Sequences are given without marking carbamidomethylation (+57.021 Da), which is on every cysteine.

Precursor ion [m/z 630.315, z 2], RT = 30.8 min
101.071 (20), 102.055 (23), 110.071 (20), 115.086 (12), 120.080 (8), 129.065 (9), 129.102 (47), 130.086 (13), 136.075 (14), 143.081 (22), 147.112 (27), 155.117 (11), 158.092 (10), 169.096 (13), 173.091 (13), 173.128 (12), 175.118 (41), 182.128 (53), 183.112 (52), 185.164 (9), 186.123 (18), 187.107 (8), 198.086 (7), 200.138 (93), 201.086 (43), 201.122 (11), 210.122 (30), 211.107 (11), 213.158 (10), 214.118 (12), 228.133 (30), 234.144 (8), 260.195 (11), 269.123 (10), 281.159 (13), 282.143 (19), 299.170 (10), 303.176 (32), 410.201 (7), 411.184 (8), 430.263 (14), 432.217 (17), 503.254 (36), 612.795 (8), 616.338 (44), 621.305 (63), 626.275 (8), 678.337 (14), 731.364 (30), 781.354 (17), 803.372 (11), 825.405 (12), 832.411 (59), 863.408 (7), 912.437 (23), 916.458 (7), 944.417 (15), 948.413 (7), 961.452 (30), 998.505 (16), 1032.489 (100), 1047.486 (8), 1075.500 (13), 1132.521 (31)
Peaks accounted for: 1032.49 = y9, 200.14 = a2, 621.31 = prec-H2O++, 832.41 = y7, 616.34 = y5, 201.09 = int AE, 175.12 = y1, 503.25 = y4, 303.18 = y2, 731.36 = y6, 961.45 = y8, 228.13 = b2, 210.12 = b2-H2O, 102.06 = imm. E, 101.07 = a1, 282.14 = b3-NH3, 432.22 = y3, 281.16 = b3-H2O, 173.09 = int AE-CO, 211.11 = b2-NH3, 158.09 = y1-NH3, 299.17 = b3, 626.28 = b6-H2O, 411.18 = b4-NH3, 410.20 = b4-H2O
Rank 1: QVAETDLAEQR, 99%
Molecular formula: C51H86N16O21
Calculated mass: 1258.6153 Da
Matched intensity: 56%
From protein: Plectin (pleca, A0A671YRC3)
Precursor neutral mass: 1258.615 Da

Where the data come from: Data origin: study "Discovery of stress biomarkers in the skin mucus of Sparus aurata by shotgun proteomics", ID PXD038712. The biological source of the sample is Sparus aurata. Experimental condition: material: skin mucus; treatment: hypoxia. The sample was digested using trypsin. Instrument used: Q Exactive.